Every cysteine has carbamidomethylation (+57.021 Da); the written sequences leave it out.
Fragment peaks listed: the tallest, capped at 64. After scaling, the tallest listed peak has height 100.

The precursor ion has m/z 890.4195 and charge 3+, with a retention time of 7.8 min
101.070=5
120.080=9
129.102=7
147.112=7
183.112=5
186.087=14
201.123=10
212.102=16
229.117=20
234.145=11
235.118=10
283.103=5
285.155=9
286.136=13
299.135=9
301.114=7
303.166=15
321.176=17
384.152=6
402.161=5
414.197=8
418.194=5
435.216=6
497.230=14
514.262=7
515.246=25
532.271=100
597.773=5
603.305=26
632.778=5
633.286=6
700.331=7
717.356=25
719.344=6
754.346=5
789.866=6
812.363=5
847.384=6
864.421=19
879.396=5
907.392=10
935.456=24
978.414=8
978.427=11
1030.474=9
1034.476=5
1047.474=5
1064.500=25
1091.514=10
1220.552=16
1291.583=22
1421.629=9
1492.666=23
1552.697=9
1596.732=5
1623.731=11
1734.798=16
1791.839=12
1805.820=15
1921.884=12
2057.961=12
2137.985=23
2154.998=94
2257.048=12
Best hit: LDGQTPHEEREEAIEAFNAPNSSK (prob. 99%)
Molecular formula: C112H173N33O43; Theoretical neutral mass: 2668.2365 Da; Error: +0.1 ppm; Share of listed intensity explained: 76%; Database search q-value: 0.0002; Measured neutral mass: 2668.237 Da; Order not shown by the fragments: L1-D2, H7-E8, E9-E12
Labelled peaks:
  532.271 y5
  2154.998 y19
  603.305 y6
  1064.500 y10
  515.246 b5
  717.356 y7
  935.456 y9
  2137.985 b19
  1492.666 b13
  229.117 b2
  864.421 y8
  321.176 y3
  212.102 int. PN
  1734.798 b15
  303.166 y3-H2O
  1805.820 b16
  186.087 int. GQ
  497.230 b5-H2O
  286.136 b3
  1791.839 y16
  2057.961 y18
  234.145 y2
  235.118 int. PH
  201.123 a2
  299.135 int. PNS
  120.080 imm. F
  1421.629 b12
  414.197 b4
  514.262 y5-H2O
  147.112 y1
  700.331 y7-NH3
  301.114 int. DGQ
  129.102 y1-H2O
  847.384 y8-NH3
  435.216 y4
  402.161 int. DGQT
  101.070 imm. Q
  1047.474 y10-NH3
  418.194 y4-NH3

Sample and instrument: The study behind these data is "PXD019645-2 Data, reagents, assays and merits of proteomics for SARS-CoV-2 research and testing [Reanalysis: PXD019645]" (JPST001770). The peptides come from proteins digested with trypsin. The spectra were recorded on Orbitrap Fusion Lumos.